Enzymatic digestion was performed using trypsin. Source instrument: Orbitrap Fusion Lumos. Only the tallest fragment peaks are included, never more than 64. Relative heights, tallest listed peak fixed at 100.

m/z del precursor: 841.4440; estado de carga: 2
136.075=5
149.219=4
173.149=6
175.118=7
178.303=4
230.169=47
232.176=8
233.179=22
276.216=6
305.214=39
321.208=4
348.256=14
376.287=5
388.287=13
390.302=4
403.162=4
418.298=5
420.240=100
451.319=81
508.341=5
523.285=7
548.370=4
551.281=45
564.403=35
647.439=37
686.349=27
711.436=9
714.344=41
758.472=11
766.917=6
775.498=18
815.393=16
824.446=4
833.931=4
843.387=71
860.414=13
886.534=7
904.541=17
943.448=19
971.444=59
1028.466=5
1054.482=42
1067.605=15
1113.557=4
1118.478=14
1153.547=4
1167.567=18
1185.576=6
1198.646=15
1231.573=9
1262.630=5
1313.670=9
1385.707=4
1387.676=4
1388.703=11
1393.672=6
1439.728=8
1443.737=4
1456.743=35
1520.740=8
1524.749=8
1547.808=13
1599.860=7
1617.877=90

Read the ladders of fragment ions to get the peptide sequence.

Charge 2+ and m/z 841.4440 put the neutral mass of the precursor at 1680.873 Da.

y ladder (C-terminus first), start = water + proton (19.018):
y1 451.319: +432.301 = K(+304.21)
y2 564.403: +113.084 = L/I
y3 711.436: +147.033 = M(+15.99)
Between the last y ion and the whole peptide (MH+): 970.44 = unidentified residues

b-ion ladder, read starting at the N-terminus, from a single proton (1.007):
b1 420.240: +419.233 = D with the terminal +304.21
b2 551.281: +131.041 = M
b3 714.344: +163.063 = Y
b4 843.387: +129.043 = E
b5 971.444: +128.057 = Q
b6 1118.478: +147.034 = M(+15.99)
b7 1231.573: +113.095 = L/I
MH+ - H2O - last b ion: 432.30 = K(+304.21)

The peptide assignment is [+304.2071]-DMYEQM[+15.9949]LK[+304.2071], for which the calculated mass is 1680.871 Da. The masses do not tell L from I, so that choice is not read from the ladders.

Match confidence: 99%
Peak annotations:
136.08,Y immonium
305.21,whole tag
420.24,b1
451.32,y1
523.29,a2
551.28,b2
564.40,y2
647.44,y3-64
686.35,a3
711.44,y3
714.34,b3
775.50,y4-64
815.39,a4
843.39,b4
904.54,y5-64
943.45,a5
971.44,b5
1054.48,b6-64
1067.61,y6-64
1118.48,b6
1167.57,b7-64
1198.65,y7-64
1231.57,b7